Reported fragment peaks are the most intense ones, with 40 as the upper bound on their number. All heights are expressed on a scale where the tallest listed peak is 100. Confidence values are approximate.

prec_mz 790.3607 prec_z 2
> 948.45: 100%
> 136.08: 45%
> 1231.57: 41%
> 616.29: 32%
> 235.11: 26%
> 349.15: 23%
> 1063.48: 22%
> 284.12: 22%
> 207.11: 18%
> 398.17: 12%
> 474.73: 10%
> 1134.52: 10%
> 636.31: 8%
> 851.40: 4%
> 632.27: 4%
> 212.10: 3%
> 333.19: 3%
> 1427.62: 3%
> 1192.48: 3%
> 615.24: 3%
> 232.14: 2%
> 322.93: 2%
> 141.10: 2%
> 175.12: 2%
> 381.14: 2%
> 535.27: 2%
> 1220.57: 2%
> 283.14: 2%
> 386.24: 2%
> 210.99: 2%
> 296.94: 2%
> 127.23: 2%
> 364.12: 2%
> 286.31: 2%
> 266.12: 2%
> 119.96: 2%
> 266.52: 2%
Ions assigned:
  175.12 y1
  232.14 y2
  333.19 y3
  535.27 y4
  636.31 y5
  851.40 y7
  948.45 y8
  474.73 y8^2+
  1063.48 y9
  1134.52 y10
  1231.57 y11
  616.29 y11^2+
  235.11 b2
  349.15 b3
  632.27 b6
  615.24 b6-NH3
  207.11 a2
  212.10 int. NP
  283.14 int. ANP
  284.12 int. PAD
  398.17 int. NPAD
  136.08 immonium Y
Putative peptide: YANPADPSQTW[Oxidation]TGR, fairly confident
Modifications: oxidation on W11 | Calculated monoisotopic mass: 1578.7063 Da | Precursor error: +0.4 ppm | Matched intensity: 93% | Bond coverage: 11 of 13 | Protein's organism: Paracoccus denitrificans | Measured neutral mass: 1578.707 Da

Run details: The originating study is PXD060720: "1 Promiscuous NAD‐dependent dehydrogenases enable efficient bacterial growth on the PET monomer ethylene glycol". Species sampled: Paracoccus denitrificans SD1. The sample: material: cells. Enzymatic digestion was performed using trypsin. Instrument: Orbitrap Exploris 480, HCD.